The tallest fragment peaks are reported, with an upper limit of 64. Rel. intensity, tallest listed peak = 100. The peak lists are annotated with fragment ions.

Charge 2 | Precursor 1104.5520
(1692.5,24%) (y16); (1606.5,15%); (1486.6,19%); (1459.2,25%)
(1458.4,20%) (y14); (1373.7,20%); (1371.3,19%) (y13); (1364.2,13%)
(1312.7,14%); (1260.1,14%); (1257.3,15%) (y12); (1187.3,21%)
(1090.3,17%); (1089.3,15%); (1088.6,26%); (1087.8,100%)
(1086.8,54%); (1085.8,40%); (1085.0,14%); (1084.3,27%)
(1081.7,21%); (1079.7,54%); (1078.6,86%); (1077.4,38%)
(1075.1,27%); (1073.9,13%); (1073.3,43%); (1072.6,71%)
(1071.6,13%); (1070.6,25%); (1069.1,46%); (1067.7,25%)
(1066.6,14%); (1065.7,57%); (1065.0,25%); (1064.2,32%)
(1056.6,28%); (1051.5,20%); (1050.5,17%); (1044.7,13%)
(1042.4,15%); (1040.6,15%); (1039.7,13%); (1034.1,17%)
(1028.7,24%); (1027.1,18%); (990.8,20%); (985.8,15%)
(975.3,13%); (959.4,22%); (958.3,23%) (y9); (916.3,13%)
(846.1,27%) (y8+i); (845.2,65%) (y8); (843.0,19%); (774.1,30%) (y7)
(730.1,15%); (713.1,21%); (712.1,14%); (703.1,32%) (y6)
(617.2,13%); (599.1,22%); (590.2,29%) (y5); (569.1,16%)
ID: C(+57.02)NAGLSFSNADLIAALTLNDK
Estimated confidence: 90%
Close rivals: nothing close
Modifications: carbamidomethylation on C1 | Calculated monoisotopic mass: 2207.0892 Da | Precursor error: +0.1 ppm | Share of listed intensity explained: 17% | Backbone bonds with an ion: 9 of 20 | Measured neutral mass: 2207.089 Da | Residues the ladder does not order: C1-L5, S6-F7, A10-L12, T17-K21

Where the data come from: Proteolytic enzyme: trypsin. Frag. method: CID. MS2 resolution: low (0.5 m/z tolerance).